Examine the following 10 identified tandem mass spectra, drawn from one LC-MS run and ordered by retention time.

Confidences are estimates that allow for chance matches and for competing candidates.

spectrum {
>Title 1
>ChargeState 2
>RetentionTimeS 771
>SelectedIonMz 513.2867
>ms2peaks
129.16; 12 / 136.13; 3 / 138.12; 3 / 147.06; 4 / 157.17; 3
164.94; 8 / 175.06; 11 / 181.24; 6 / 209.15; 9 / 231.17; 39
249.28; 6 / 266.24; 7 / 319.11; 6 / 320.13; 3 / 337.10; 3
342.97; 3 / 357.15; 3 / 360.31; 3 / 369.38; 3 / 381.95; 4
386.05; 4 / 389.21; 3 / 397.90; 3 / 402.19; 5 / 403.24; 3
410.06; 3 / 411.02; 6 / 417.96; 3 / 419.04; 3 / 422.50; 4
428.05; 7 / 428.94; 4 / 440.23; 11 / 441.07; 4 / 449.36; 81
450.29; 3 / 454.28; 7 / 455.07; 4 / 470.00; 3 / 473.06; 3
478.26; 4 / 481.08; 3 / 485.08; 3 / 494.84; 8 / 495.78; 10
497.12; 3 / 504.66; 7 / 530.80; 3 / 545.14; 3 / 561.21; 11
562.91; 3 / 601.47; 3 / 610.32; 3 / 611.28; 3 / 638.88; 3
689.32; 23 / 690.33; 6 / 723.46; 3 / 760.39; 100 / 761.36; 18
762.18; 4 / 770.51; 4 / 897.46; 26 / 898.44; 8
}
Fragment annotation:
- 157.17: y1-H2O
- 175.06: y1
- 266.24: b2
- 319.11: b3-H2O
- 337.10: b3
- 449.36: y7²⁺
- 561.21: y4
- 689.32: y5
- 690.33: y5 iso1
- 760.39: y6
- 761.36: y6 iso1
- 897.46: y7
- 898.44: y7 iso1
Candidate: KHAQC[+57.0215]LLR, probability 0.99
Molecular formula: C43H76N16O11S; Organism: Homo sapiens; Stretches of unproven order: C5-L7

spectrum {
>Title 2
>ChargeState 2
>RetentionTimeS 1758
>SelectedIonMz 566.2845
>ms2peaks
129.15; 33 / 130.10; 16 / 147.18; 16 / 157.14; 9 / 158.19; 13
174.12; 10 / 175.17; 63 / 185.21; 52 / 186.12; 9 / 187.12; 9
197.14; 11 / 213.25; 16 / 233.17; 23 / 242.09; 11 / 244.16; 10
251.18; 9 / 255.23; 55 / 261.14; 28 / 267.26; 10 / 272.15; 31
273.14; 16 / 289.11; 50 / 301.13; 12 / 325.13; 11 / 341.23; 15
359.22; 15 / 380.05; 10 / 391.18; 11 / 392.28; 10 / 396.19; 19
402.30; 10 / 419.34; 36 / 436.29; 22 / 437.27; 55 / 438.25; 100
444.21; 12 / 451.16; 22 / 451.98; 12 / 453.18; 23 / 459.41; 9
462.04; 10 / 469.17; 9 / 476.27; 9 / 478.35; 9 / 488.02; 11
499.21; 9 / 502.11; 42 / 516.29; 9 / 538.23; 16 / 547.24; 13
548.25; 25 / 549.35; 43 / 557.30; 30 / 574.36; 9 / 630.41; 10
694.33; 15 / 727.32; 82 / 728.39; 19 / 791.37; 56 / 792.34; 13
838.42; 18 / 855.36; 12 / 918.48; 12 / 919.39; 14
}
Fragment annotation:
- 157.14: y1-H2O
- 158.19: y1-NH3
- 175.17: y1
- 185.21: a2
- 213.25: b2
- 272.15: y2
- 341.23: b3
- 359.22: y3
- 396.19: y7²⁺
- 438.25: b4
- 547.24: y5
- 557.30: precursor-H2O²⁺
- 694.33: y6
- 791.37: y7
- 792.34: y7 iso1
- 919.39: y8
Candidate: VIQPM[+15.9949]GMSPR, probability 0.95; else VIQPMGM[+15.9949]SPR, probability 0.05
Molecular formula: C47H82N14O14S2; Organism: Homo sapiens; Stretches of unproven order: V1-I2, G6-M7

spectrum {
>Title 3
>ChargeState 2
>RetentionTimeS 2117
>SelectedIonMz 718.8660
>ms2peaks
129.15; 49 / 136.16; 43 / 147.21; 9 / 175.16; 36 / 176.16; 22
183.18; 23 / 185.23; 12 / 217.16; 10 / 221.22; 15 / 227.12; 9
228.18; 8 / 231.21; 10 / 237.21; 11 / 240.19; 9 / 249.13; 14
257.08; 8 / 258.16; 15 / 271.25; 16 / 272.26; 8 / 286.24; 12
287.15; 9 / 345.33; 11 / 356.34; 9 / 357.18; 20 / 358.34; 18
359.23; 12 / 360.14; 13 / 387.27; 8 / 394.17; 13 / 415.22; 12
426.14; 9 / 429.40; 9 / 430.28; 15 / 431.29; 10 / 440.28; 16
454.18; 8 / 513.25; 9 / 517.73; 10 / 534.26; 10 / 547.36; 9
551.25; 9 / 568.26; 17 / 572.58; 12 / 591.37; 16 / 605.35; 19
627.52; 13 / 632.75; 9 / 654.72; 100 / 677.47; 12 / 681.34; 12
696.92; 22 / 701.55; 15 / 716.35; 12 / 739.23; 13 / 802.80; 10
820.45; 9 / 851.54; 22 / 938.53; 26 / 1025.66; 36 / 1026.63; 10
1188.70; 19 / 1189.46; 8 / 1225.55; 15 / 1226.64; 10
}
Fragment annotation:
- 136.16: imm Y
- 175.16: y1
- 221.22: a2
- 231.21: b2-H2O
- 249.13: b2
- 394.17: b3-H2O
- 440.28: y3
- 568.26: b5-H2O or y4
- 681.34: y5
- 851.54: y7
- 938.53: y8
- 1025.66: y9
- 1026.63: y9 iso1
- 1188.70: y10
Candidate: FTYSSGLIQHQR, probability 0.99
Molecular formula: C64H97N19O19; Organism: Homo sapiens; Stretches of unproven order: F1-T2, G6-L7, I8-Q9, H10-Q11

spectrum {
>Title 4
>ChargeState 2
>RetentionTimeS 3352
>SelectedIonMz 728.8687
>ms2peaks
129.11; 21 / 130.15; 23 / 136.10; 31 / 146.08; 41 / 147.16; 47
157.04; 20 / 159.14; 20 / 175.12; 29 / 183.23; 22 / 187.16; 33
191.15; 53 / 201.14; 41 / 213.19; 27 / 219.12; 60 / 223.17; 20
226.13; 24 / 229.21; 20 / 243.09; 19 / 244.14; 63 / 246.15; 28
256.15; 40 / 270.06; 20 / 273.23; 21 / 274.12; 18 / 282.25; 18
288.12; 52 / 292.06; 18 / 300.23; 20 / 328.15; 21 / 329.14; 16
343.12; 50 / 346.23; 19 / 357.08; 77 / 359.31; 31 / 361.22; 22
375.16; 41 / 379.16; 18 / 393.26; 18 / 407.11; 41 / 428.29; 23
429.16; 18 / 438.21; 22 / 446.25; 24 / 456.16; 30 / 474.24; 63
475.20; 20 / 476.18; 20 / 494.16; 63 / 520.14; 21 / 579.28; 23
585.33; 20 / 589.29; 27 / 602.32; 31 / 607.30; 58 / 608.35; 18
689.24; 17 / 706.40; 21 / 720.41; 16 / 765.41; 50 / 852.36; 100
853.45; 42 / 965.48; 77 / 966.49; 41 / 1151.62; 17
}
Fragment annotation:
- 129.11: y1-H2O
- 130.15: y1-NH3
- 136.10: imm Y
- 147.16: y1
- 191.15: a2
- 201.14: b2-H2O
- 219.12: b2
- 246.15: y2
- 288.12: b3-H2O
- 359.31: y3
- 375.16: b4-H2O
- 393.26: b4
- 474.24: y4
- 475.20: y4 iso1
- 585.33: y5-NH3
- 602.32: y5
- 765.41: y6
- 852.36: y7
- 853.45: y7 iso1
- 965.48: y8
- 966.49: y8 iso1
- 1151.62: y10
Candidate: MSSSVISYQDLVK, probability 0.99
Molecular formula: C63H105N15O22S; Organism: Homo sapiens; Stretches of unproven order: M1-S2

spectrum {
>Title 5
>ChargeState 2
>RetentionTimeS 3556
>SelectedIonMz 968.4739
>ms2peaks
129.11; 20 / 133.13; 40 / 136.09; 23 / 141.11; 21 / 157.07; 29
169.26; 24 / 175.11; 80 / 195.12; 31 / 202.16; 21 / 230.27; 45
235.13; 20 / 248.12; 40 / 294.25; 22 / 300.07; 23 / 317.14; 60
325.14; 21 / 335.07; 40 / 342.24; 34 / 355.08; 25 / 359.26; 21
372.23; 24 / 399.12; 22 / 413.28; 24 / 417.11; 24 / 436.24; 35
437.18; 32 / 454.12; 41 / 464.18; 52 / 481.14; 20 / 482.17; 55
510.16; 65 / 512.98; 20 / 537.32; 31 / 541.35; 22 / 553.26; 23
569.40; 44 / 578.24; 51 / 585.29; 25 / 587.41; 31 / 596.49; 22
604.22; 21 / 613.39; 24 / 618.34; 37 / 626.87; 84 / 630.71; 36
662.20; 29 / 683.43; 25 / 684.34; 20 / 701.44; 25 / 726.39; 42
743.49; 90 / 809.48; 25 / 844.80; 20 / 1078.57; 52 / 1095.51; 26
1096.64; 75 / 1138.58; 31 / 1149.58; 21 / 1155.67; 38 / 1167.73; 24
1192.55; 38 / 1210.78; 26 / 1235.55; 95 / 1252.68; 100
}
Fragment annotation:
- 133.13: a1
- 157.07: y1-H2O
- 175.11: y1
- 248.12: b2
- 317.14: b3-H2O
- 335.07: b3
- 464.18: b4-H2O
- 482.17: b4
- 585.29: a5
- 613.39: y5-NH3
- 626.87: y11²⁺
- 743.49: y6
- 1078.57: b10
- 1155.67: y10
- 1252.68: y11
Candidate: C[+57.0215]SSFMAPPVTDLGELRR, probability 0.99
Molecular formula: C82H134N24O26S2; Organism: Homo sapiens; Stretches of unproven order: C1-S2, M5-A6, P8-T10, L12-R16

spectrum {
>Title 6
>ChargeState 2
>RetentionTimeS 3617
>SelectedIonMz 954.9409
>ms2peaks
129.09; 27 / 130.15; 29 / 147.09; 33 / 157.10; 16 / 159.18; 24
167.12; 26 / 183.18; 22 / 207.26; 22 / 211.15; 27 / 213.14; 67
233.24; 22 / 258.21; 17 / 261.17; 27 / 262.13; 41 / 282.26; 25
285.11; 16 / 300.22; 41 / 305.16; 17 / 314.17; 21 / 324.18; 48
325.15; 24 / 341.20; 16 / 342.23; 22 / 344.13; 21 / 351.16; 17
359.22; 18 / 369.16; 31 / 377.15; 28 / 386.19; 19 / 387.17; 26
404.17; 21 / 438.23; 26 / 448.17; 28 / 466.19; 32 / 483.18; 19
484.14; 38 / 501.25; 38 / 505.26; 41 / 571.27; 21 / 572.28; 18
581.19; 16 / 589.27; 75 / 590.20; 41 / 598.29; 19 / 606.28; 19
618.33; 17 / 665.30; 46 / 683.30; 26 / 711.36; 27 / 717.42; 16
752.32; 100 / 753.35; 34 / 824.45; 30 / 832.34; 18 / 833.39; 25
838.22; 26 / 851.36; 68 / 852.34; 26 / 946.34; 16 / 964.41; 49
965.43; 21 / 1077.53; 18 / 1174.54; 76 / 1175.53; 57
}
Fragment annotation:
- 157.10: y1-H2O
- 258.21: y2-H2O
- 314.17: b3-NH3
- 404.17: a4
- 501.25: b5-H2O
- 717.42: b7
- 833.39: y7-H2O or y15²⁺
- 851.36: y7
- 852.34: y7 iso1
- 964.41: y8
- 965.43: y8 iso1
Candidate: KDSTSTPNNLPPSM[+15.9949]M[+15.9949]TR, probability 0.90
Molecular formula: C76H129N23O30S2; Organism: Homo sapiens; Stretches of unproven order: K1-P7, P11-R17

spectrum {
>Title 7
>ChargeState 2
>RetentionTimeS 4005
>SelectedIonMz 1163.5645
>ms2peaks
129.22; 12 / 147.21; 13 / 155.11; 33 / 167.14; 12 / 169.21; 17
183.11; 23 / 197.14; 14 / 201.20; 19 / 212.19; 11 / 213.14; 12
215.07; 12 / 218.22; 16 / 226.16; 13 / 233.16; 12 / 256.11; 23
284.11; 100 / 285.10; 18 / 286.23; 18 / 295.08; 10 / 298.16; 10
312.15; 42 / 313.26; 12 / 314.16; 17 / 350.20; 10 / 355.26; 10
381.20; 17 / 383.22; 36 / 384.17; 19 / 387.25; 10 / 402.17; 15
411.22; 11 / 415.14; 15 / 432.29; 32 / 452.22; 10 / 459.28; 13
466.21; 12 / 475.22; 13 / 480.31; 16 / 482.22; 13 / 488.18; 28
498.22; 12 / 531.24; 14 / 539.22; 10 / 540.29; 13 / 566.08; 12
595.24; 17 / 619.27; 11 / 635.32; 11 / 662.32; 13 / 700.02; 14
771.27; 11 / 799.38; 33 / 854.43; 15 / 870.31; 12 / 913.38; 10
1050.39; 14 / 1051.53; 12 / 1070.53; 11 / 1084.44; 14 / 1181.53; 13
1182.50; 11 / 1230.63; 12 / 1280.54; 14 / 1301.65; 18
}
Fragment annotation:
- 147.21: y1
- 183.11: b2-H2O
- 201.20: b2
- 218.22: y2
- 314.16: b3-H2O or y3-NH3
- 411.22: b4-H2O
- 432.29: y4
- 531.24: y5
- 662.32: y6
- 799.38: y7
- 1070.53: y10
- 1230.63: y11
- 1301.65: y12
Candidate: VTMPGEPVDVAC[+57.0215]GVDHMVTLAK, probability 0.90
Molecular formula: C99H164N26O32S3; Organism: Homo sapiens; Stretches of unproven order: V1-T2, M3-V10, G13-D15, T19-L20

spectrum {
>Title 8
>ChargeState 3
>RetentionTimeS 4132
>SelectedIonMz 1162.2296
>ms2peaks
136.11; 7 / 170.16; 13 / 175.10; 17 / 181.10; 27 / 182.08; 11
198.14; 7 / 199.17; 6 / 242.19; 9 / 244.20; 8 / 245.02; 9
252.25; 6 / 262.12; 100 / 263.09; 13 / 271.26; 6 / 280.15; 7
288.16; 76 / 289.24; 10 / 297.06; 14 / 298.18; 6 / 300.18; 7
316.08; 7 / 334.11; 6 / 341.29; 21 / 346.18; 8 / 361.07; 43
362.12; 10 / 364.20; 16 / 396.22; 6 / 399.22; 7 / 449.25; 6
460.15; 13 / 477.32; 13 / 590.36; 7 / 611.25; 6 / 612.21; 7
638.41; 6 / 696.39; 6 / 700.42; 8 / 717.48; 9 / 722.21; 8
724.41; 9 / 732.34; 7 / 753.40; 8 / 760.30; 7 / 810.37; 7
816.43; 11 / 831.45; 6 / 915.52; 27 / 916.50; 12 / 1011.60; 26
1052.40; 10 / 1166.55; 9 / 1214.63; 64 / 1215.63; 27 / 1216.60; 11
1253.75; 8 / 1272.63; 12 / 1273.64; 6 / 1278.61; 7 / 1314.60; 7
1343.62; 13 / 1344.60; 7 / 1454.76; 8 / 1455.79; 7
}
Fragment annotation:
- 136.11: imm Y
- 175.10: y1
- 181.10: b3²⁺
- 245.02: b2-NH3
- 262.12: b2
- 288.16: y2
- 361.07: b3
- 362.12: b3 iso1
- 460.15: b4
- 700.42: y6-NH3
- 717.48: y6
- 816.43: y7
- 915.52: y8
- 916.50: y8 iso1
- 1214.63: y11
- 1215.63: y11 iso1
- 1343.62: y12
- 1344.60: y12 iso1
- 1454.76: y13-NH3
- 1455.79: y13-NH3 iso1
Candidate: NM[+15.9949]VVNQAQSC[+57.0215]PEHIIYIQEPSDVVNSLDLR, probability 0.90
Molecular formula: C148H238N42O51S2; Organism: Homo sapiens; Stretches of unproven order: N1-M2, N5-Q18, P20-D22, N25-D28

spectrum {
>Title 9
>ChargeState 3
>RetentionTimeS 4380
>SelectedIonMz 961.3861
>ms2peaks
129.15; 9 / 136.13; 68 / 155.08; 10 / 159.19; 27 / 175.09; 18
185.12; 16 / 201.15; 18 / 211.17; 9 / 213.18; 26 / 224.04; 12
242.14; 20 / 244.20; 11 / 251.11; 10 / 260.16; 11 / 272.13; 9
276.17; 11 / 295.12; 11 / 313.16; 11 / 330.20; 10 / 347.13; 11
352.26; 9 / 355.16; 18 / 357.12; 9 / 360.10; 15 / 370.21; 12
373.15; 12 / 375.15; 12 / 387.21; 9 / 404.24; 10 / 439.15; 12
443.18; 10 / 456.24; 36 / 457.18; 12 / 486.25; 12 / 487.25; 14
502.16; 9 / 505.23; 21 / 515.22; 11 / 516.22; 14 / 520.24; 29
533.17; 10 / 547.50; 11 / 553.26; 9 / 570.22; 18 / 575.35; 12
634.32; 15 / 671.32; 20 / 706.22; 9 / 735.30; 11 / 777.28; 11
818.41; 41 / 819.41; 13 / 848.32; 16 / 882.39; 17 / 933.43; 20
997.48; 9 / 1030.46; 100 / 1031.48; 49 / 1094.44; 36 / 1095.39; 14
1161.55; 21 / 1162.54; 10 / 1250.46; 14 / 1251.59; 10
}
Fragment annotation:
- 136.13: imm Y
- 155.08: b2-H2O
- 159.19: imm W
- 175.09: y1
- 260.16: b3
- 347.13: a4
- 357.12: b4-H2O
- 375.15: b4
- 520.24: y4
- 634.32: y5
- 706.22: b7-H2O or b12²⁺
- 735.30: y6
- 882.39: y7
- 997.48: y8
- 1094.44: y9
- 1095.39: y9 iso1
Candidate: DGSDYEGWC[+57.0215]WPGSAGYPDFTNPTM[+15.9949]R, probability 0.90
Molecular formula: C126H168N32O43S2; Organism: Homo sapiens; Stretches of unproven order: D1-S3, Y5-Y16, P22-M24

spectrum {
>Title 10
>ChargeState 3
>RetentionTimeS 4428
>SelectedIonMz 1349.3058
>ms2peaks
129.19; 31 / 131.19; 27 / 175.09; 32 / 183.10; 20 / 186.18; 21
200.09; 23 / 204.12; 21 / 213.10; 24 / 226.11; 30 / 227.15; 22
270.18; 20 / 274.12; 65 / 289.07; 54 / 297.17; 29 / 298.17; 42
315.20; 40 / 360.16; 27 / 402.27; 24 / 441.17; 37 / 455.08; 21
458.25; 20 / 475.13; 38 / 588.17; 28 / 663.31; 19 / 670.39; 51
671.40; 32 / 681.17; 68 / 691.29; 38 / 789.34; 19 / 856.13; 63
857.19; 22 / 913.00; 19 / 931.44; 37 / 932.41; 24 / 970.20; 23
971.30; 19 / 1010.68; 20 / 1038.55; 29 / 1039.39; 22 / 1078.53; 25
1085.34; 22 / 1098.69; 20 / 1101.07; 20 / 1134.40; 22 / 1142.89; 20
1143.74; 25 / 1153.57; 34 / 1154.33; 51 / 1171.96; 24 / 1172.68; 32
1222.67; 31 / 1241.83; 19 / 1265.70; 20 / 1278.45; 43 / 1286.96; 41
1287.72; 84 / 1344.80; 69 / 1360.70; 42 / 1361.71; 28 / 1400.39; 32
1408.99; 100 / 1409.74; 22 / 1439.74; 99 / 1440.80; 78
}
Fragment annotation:
- 175.09: y1
- 226.11: y3²⁺
- 270.18: y2-H2O
- 274.12: b2
- 402.27: b3
- 455.08: b4-H2O
- 588.17: b5
- 856.13: y14²⁺
- 931.44: y8
- 932.41: y8 iso1
- 970.20: y16²⁺
- 1078.53: y9
- 1143.74: y19²⁺
- 1153.57: y30³⁺
- 1171.96: y20²⁺
- 1222.67: y21²⁺
- 1241.83: y10
- 1286.96: y22²⁺
- 1344.80: y23²⁺
- 1408.99: y24²⁺
- 1439.74: y12
- 1440.80: y12 iso1
Candidate: LC[+57.0215]QADPDLDSDKDETGAYLIDRDPTYFGPVLNYLR, probability 0.99
Molecular formula: C178H269N45O61S; Organism: Homo sapiens; Stretches of unproven order: L1-C2, A4-D5, P6-D11, A17-L19, I20-D21, R22-D23, P24-T25, G28-N32, Y33-L34

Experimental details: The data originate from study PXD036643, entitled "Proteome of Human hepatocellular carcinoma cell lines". The material is from Homo sapiens. Digestion: trypsin. How were the spectra acquired? On Q Exactive HF, using HCD. Expect fragment mass errors of up to 0.5 m/z.